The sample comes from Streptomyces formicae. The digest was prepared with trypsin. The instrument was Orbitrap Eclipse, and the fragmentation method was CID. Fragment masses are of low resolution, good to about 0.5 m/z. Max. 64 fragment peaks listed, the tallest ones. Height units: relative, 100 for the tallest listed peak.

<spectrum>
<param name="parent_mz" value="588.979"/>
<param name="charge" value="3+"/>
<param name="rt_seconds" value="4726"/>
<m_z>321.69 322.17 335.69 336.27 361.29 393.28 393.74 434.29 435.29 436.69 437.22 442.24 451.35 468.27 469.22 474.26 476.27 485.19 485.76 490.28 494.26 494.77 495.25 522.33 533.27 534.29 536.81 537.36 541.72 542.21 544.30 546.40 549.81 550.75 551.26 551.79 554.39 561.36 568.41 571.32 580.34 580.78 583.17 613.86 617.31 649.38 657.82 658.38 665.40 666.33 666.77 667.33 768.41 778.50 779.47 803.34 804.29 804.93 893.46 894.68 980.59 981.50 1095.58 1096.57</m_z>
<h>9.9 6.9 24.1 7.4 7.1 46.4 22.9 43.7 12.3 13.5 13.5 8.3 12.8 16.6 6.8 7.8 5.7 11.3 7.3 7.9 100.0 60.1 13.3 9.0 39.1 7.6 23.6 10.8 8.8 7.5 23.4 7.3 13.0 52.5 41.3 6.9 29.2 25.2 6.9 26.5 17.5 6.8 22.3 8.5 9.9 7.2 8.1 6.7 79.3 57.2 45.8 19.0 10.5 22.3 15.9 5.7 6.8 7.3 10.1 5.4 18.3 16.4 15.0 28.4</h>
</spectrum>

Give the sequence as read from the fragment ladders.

Neutral mass 1763.915 Da (precursor m/z 588.979, 3+).

Starting from water plus a proton (19.018), the y series reads from the C-terminus:
y2 322.17: +303.15 = maybe F + R, or M(+15.99) + R; order not shown
y4 568.41: +246.24 = maybe D + M, or F + V, or M(+15.99) + V; order not shown
y5 665.40: +96.99 = P
y6 778.50: +113.10 = L/I
y7 893.46: +114.96 = D
y8 980.59: +87.13 = S
y9 1095.58: +114.99 = D
MH+ - last y ion: 669.34 = a gap of unknown composition

We read the b series from the N-terminus, starting from a proton (1.007):
b1 434.29: +433.28 = E with the terminal +304.21
b2 533.27: +98.98 = V

Given the precursor mass, the b ion at 533.27 and the y ion at 1095.58 break bonds that are 137.08 apart: H

From these steps alone: (tmtpro)-EVHDSDLP[246.24 Da][303.15 Da]. L is written for L/I.

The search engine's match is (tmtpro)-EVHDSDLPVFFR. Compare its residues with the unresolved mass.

- VF: calculated 246.137, observed 246.24
- FR: calculated 303.170, observed 303.15
Calculated mass 1763.917 Da; observed 1763.915 Da.

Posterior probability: 99%
Fragment annotation: y2 +FR = 322.17, y4 +VF = 568.41, y5 +P = 665.40, y6 +L = 778.50, y7 +D = 893.46, y8 +S = 980.59, y9 +D = 1095.58, y11++ +VH = 666.77, b1 +(tmtpro)-E = 434.29, b2 +V = 533.27, b3++ +H = 335.69, b4++ +D = 393.28, b5++ +S = 436.69, b6++ +D = 494.26, b7++ +L = 550.75, y3-H2O = 451.35, prec-H2O+++ = 583.17, b1 isotope = 435.29, b2 isotope = 534.29